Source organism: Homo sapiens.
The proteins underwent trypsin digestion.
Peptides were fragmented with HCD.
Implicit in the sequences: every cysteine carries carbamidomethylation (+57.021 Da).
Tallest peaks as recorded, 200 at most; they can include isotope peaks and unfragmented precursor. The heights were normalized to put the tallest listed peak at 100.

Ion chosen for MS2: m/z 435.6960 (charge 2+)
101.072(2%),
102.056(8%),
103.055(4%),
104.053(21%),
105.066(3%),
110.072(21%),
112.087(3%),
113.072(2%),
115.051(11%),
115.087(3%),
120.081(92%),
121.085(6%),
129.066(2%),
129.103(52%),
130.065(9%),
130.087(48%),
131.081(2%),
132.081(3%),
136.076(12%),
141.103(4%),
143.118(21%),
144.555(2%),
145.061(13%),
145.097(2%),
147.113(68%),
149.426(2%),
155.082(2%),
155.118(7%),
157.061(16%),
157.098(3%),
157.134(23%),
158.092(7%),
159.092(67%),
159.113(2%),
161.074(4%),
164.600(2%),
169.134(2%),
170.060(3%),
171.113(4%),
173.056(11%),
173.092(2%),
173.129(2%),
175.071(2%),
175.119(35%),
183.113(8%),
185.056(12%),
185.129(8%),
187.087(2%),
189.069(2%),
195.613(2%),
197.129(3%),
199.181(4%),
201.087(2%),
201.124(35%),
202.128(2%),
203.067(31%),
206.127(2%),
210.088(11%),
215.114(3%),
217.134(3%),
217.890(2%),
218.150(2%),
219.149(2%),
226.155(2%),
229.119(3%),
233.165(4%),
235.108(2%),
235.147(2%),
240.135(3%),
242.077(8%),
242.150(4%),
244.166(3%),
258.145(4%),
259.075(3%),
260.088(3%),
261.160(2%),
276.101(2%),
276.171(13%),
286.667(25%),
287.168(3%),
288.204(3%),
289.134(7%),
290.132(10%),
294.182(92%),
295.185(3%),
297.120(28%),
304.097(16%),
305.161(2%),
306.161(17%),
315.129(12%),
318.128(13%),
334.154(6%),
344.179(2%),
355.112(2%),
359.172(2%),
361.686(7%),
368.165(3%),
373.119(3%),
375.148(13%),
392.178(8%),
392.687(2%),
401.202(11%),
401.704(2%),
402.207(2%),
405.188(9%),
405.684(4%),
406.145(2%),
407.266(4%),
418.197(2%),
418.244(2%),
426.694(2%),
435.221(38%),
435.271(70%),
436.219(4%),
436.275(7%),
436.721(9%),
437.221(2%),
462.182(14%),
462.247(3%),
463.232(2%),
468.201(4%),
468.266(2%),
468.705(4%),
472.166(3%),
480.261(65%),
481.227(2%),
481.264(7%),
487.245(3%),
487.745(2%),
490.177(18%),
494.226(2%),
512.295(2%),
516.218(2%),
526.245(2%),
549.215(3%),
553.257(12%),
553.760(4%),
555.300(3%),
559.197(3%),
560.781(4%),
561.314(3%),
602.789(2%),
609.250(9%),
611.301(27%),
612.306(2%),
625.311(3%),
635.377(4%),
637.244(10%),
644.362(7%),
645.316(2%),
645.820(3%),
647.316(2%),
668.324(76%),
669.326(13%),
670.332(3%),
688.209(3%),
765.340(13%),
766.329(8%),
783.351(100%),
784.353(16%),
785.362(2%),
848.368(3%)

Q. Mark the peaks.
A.
  147.113 y1 +K
  294.182 y2 +F
  480.261 y3 +W
  611.301 y4 +M
  668.324 y5 +G
  783.351 y6 +N(+0.98)
  392.178 y6^2
  203.067 b2 +SN(+0.98)
  260.088 b3 +G
  129.103 y1-H2O
  130.087 y1-NH3
  276.171 y2-H2O
  462.247 y3-H2O
  463.232 y3-NH3
  766.329 y6-NH3
  185.056 b2-H2O
  242.077 b3-H2O
  373.119 b4-H2O
  559.197 b5-H2O
  175.071 a2
  426.694 precursor-H2O^2
  145.061 int N(+0.98)G-CO
  161.074 int GM-CO
  173.056 int N(+0.98)G
  189.069 int GM
  290.132 int MW-CO
  304.097 int N(+0.98)GM
  306.161 int WF-CO
  318.128 int MW
  334.154 int WF
  375.148 int GMW
  490.177 int N(+0.98)GMW
  104.053 imm(M)
  120.081 imm(F)
  159.092 imm(W)
  121.085 imm(F) M+1
  295.185 y2 M+1
  481.264 y3 M+1
  612.306 y4 M+1
  669.326 y5 M+1
  670.332 y5 M+2
  784.353 y6 M+1
  785.362 y6 M+2

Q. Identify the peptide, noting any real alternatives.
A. SN(+0.98)GMWFK
Probability: 99%

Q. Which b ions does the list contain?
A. b2 and b3.

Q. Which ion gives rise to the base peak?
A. What appears at m/z 783.351 is y6, namely the last 6 residues (NGMWFK), charge 1+.

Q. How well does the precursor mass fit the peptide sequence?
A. m/z calculated: 435.6944. Resulting error: +3.8 ppm.